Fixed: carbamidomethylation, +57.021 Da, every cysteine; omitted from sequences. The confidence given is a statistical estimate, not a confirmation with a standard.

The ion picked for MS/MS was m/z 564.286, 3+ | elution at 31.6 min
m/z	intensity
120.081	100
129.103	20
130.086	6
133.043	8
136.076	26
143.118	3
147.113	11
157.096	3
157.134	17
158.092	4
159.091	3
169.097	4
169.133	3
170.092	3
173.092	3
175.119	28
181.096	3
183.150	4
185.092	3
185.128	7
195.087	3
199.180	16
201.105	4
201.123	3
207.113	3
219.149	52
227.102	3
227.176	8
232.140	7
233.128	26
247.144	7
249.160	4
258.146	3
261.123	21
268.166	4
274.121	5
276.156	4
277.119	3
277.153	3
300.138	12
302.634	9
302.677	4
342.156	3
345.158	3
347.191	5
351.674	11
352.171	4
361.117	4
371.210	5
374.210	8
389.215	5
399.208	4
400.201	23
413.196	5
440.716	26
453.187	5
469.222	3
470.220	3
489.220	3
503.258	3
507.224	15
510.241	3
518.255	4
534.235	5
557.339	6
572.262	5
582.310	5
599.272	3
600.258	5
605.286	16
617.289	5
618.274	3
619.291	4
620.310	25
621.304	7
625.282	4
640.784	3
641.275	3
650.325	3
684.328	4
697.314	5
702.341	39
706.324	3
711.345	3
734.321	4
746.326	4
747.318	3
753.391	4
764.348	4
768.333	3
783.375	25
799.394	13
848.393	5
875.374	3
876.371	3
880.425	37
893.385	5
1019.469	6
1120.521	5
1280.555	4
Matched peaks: imm(C(cam)) (133.043), imm(Y) (136.076), y1-NH3 (158.092), y1 (175.119), a2 (199.180), b2 (227.176), y3 (469.222), y8++ (510.241), y4 (582.310), y10++ (640.784), y11++ (697.314), y5 (711.345), y6 (848.393), y8 (1019.469), y9 (1120.521), y10 (1280.555)
Matches:
#1 ILALCTGNHELYMR (confidence 0.90)
Modifications: only the fixed ones | Molecular formula: C73H119N21O21S2 | Calculated mass: 1689.8331 Da | Intensity explained: 15% | Cleavages seen: 10 of 13 | Observed mass: 1689.836 Da
Probable second peptide in the scan: FVPYLCAEK (2+, m/z 563.78): y1 (147.113), b2 (247.144), y2 (276.156), y3 (347.191), y4 (507.224), y5 (620.310), y6 (783.375), y7 (880.425)

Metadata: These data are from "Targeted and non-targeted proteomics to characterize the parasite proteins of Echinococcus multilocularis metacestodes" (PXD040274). The sample was sourced from Echinococcus multilocularis. Sample conditions: material: metacestode vesicle tissue; method: nanoLC C18, Q Exactive, data-dependent label-free. Proteins were proteolysed with trypsin. Note that fragmentation was by HCD.